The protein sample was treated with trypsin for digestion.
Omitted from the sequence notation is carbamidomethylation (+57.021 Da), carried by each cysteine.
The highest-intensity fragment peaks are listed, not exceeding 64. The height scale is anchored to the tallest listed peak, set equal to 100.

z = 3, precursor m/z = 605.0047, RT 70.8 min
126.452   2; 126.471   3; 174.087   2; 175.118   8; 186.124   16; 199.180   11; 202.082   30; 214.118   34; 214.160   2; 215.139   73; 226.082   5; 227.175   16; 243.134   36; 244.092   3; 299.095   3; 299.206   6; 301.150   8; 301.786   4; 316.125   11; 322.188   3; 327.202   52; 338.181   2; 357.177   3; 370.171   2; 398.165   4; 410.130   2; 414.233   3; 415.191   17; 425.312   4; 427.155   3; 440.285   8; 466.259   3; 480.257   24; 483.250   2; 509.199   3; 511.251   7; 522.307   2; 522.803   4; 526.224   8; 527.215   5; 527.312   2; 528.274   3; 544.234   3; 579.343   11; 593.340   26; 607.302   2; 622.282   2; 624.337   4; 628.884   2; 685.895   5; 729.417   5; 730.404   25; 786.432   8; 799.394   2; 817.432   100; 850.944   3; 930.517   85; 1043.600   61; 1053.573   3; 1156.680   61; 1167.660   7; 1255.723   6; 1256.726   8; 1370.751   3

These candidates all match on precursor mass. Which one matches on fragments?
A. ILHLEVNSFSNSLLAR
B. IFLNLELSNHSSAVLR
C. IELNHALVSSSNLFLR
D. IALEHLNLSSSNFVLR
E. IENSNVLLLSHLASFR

Answer E: IENSNVLLLSHLASFR. b and y ions matched in the spectrum: 3 for A, 3 for B, 2 for C, 1 for D and 12 for E.

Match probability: 99%
Labelled peaks: internal-NS-CO (174.087), y1 (175.118), internal-NV-CO (186.124), internal-LL-CO (199.180), internal-NS (202.082), internal-NV (214.118), a2 (215.139), internal-EN-H2O (226.082), internal-LL (227.175), b2 (243.134), internal-EN (244.092), internal-SNV (301.150), internal-NSN (316.125), y2 (322.188), internal-NVL (327.202), internal-LSH (338.181), b3 (357.177), internal-SNVL (414.233), internal-NSNV (415.191), internal-NVLL (440.285), y4 (480.257), y9^2 (522.307), y5 (593.340), y6 (730.404), y7 (817.432), y8 (930.517), y9 (1043.600), y10 (1156.680)